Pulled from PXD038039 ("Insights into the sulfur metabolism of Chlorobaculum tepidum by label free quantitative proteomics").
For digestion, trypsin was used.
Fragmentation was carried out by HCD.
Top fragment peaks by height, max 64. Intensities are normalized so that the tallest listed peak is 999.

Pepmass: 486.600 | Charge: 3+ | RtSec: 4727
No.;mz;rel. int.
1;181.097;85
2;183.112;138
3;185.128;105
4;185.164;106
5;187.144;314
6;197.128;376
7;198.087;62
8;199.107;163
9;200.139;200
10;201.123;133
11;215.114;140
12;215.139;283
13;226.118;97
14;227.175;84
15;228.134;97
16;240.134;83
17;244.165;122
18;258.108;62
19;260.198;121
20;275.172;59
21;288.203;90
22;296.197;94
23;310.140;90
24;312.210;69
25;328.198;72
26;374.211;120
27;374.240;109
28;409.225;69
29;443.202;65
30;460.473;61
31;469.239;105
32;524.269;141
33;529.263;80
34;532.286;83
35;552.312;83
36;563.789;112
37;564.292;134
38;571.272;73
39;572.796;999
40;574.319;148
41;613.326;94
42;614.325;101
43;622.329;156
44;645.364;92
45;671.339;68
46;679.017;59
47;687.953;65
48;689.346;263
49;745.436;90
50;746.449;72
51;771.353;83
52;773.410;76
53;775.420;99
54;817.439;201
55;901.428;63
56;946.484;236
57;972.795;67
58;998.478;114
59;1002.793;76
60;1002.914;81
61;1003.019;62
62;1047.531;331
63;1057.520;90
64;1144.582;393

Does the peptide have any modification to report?
No.

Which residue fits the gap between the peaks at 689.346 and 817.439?
Gap 128.093: lysine (K), residue mass 128.095.

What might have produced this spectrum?
LTVPTEKDAENLK - 99%

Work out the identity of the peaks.
181.10 int PT-H2O; 183.11 int TV-H2O; 187.14 a2+; 197.13 b2-H2O+; 199.11 int PT; 200.14 int NL-CO; 201.12 int TV; 215.14 b2+; 228.13 int NL; 260.20 y2+; 296.20 b3-H2O+; 374.24 y3+; 409.23 y7++; 524.27 y9++; 563.79 y10-H2O++; 564.29 y10-H2O++ M+1; 571.27 int PTEKD; 572.80 y10++; 574.32 y5+; 613.33 y11-H2O++; 622.33 y11++; 671.34 y6-H2O+; 689.35 y6+; 817.44 y7+; 946.48 y8+; 1047.53 y9+; 1144.58 y10+

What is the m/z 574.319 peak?
The ion y5+ gives the peak at m/z 574.319; it corresponds to the last 5 residues (AENLK), charge 1+.